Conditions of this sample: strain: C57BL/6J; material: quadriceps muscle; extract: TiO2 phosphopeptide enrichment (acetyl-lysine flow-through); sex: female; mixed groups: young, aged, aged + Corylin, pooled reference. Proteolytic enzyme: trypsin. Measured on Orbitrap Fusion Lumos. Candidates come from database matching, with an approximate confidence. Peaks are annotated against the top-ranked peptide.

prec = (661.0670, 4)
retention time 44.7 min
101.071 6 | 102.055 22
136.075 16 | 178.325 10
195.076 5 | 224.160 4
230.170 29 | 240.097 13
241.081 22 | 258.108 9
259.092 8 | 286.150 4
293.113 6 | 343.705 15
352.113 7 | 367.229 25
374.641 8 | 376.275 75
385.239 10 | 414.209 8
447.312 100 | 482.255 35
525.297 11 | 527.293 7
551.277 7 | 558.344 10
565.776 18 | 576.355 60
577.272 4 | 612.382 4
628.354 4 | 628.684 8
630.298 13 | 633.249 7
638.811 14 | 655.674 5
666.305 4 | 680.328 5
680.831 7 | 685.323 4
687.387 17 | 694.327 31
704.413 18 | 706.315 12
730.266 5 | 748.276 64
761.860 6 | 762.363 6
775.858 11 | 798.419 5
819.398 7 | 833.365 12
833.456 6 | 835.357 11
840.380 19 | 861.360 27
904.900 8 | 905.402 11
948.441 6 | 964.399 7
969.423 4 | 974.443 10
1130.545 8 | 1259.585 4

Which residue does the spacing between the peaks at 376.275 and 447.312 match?
Subtraction gives 71.037, which matches the residue mass of alanine (A) (71.037).

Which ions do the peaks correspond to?
- 447.312: y2
- 376.275: y1
- 748.276: b4
- 576.355: y3
- 482.255: b2
- 694.327: b9(2+)
- 230.170: whole tag
- 861.360: b5
- 367.229: b1
- 102.055: imm. E
- 241.081: int EE-18
- 840.380: b11(2+)
- 704.413: y4
- 565.776: b7(2+)
- 687.387: y4-17
- 136.075: imm. Y
- 343.705: y4-18(2+)
- 630.298: b8(2+)
- 240.097: int EQ-18
- 833.365: a5
- 775.858: b10(2+)
- 905.402: b12(2+) M+1
- 558.344: y3-18
- 974.443: b6
- 258.108: int EQ
- 259.092: int EE
- 414.209: int REQ
- 1130.545: b7
- 904.900: b12(2+)
- 374.641: b4(2+)
- 633.249: b3
- 527.293: int LREQ
- 101.071: imm. Q
- 833.456: y5
- 293.113: int YE
- 730.266: b4-18
- 969.423: b13(2+)
- 224.160: y2(2+)
- 286.150: int RE
- 685.323: b9-18(2+)
- 1259.585: b8
- 577.272: int REQY

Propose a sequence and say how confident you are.
1. [TMT6plex]-HDC[Trioxidation]DLLREQYEEEQEAK[TMT6plex] (strong)